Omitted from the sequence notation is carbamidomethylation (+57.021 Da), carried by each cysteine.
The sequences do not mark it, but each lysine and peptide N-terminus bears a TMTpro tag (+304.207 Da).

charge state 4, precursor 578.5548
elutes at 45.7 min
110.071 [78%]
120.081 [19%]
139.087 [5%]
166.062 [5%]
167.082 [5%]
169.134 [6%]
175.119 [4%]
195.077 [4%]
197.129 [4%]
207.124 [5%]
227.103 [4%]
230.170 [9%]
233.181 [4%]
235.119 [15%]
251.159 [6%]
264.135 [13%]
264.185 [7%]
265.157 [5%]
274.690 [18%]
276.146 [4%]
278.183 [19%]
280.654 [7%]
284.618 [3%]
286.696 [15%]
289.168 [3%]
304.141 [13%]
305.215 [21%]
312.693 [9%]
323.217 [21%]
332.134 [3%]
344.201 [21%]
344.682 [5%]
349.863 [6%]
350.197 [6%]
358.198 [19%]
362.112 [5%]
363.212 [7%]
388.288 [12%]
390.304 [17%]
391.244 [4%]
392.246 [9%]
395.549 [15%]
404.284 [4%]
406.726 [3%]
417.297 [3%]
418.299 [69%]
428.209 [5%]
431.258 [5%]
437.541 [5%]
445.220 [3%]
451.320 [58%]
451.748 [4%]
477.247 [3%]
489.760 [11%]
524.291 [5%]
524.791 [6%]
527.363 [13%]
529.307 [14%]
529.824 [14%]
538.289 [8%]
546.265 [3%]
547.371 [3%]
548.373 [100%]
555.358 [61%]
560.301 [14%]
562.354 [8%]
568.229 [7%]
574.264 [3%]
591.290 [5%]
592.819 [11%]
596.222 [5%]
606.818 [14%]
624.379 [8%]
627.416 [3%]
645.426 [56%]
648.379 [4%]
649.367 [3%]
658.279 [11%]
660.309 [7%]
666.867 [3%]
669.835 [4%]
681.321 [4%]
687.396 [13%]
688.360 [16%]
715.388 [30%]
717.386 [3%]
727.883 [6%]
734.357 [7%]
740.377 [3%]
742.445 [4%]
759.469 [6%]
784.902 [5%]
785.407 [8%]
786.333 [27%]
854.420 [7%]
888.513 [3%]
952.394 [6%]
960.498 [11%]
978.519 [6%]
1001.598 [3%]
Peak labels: 451.320 y1+ +K | 548.373 y2+ +P | 274.690 y2++ | 645.426 y3+ +P | 323.217 y3++ | 759.469 y4+ +N | 888.513 y5+ +E | 1001.598 y6+ +L | 418.299 b1+ +L | 555.358 b2+ +H | 278.183 b2++ | 715.388 b3+ +C | 358.198 b3++ | 406.726 b4++ +P | 437.541 b8+++ | 627.416 y3-H2O+ | 742.445 y4-NH3+ | 978.519 b6-H3PO4+ | 489.760 b6-H3PO4++ | 538.289 b7-H3PO4++ | 606.818 b8-H3PO4++ | 727.883 b10-H3PO4++ | 784.902 b11-H3PO4++ | 390.304 a1+ | 527.363 a2+ | 687.396 a3+ | 207.124 int(PH-CO) | 235.119 int(PH) | 362.112 int(PPS(+79.97)) | 477.247 int(PHLE) | 591.290 int(PHLEN) | 596.222 int(PPS(+79.97)PH) | 110.071 H immonium | 305.215 cleaved tag | 785.407 b11-H3PO4++ isotope
Match: LHCPPS(+79.97)PHLENPPK, 0.99
Precursor error: +2.6 ppm | Matched intensity: 60% | Cleavages seen: 10 of 13 | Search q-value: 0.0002 | Taxon: Homo sapiens

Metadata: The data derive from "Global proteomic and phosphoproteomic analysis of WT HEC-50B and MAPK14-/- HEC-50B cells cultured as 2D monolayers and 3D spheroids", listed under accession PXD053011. This one is from Homo sapiens. The sample: strain: HEC-50B; material: cells; time: 12 days culture; extract: phosphopeptides (Fe-NTA enrichment); mixed conditions: wild type and MAPK14 knockout, 2D monolayer and 3D spheroid; fraction: 3. Proteins were digested with trypsin. Data were collected with HCD fragmentation on Orbitrap Exploris 480.